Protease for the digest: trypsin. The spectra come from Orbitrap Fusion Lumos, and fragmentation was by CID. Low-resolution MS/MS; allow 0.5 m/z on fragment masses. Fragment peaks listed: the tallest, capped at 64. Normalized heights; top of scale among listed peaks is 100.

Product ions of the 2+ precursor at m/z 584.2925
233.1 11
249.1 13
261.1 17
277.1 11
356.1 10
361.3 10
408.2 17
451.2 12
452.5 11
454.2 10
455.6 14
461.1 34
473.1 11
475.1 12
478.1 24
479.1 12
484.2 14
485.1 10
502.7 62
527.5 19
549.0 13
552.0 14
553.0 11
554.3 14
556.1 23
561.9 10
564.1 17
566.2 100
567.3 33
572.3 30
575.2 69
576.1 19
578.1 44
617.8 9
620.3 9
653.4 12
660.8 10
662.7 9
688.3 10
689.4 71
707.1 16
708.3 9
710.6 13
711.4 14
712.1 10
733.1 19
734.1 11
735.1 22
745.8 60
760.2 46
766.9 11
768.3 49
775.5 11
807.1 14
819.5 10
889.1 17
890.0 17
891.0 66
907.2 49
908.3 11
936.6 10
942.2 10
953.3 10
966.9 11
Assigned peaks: y6 (689.4), prec-H2O²⁺ (575.2), y9²⁺ (502.7), y8 (907.2), y7 (760.2), y4 (461.1), b3 (408.2), b2 (261.1), b6 (707.1), a2 (233.1), y8 13C (908.3), y8²⁺ (454.2)
Assignment: YPFAIDQGTR, 0.99
Modified residues: none | Calculated monoisotopic mass: 1166.5720 Da | Precursor error: -1.3 ppm | Precursor neutral mass: 1166.570 Da | Order not shown by the fragments: I5-D6, Q7-R10